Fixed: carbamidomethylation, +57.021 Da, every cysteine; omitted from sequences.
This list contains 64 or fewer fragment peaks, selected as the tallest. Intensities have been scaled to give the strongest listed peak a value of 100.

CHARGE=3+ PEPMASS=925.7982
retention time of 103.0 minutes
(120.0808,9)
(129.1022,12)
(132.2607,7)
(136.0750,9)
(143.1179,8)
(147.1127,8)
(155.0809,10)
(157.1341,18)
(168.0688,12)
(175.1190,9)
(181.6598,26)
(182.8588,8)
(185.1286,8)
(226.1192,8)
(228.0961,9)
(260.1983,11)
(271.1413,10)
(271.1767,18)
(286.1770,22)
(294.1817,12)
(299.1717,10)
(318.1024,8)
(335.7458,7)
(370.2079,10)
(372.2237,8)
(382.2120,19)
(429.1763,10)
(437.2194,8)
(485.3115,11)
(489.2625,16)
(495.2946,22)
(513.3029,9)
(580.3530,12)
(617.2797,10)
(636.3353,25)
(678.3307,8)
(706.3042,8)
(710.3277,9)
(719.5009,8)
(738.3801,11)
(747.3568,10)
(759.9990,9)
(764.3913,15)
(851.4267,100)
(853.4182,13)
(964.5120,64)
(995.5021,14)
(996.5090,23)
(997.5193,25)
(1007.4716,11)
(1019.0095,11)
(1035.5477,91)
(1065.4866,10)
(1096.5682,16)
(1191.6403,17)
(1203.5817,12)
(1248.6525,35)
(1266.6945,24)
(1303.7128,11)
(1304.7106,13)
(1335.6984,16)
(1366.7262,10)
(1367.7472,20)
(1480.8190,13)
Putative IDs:
  GAGLTIYEGYGLSGTSGGVAISQFNDLK (prob. 90%)
Mods: none
Share of listed intensity explained: 53%
Bond coverage: 13 of 27
Organism: Mycobacterium tuberculosis
Observed mass: 2774.373 Da
Residues the ladder does not order: G1-L4, T5-I6, Y7-T15, G18-V19, N25-D26
Identified fragments: 147.11 = y1, 260.20 = y2, 489.26 = y4, 636.34 = y5, 764.39 = y6, 851.43 = y7, 964.51 = y8, 1035.55 = y9, 1191.64 = y11, 1248.65 = y12, 1335.70 = y13, 299.17 = b4, 513.30 = b6, 129.10 = y1-H2O, 738.38 = y15-H2O++, 382.21 = b5-H2O, 495.29 = b6-H2O, 271.18 = a4, 485.31 = a6, 157.13 = internal AI-CO, 185.13 = internal AI, 120.08 = immonium F, 136.08 = immonium Y

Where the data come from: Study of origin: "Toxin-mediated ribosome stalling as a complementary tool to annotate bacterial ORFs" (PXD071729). Sample organism: Mycobacterium tuberculosis H37Rv. Digestion enzyme: trypsin. For these measurements the instrument was Orbitrap Eclipse.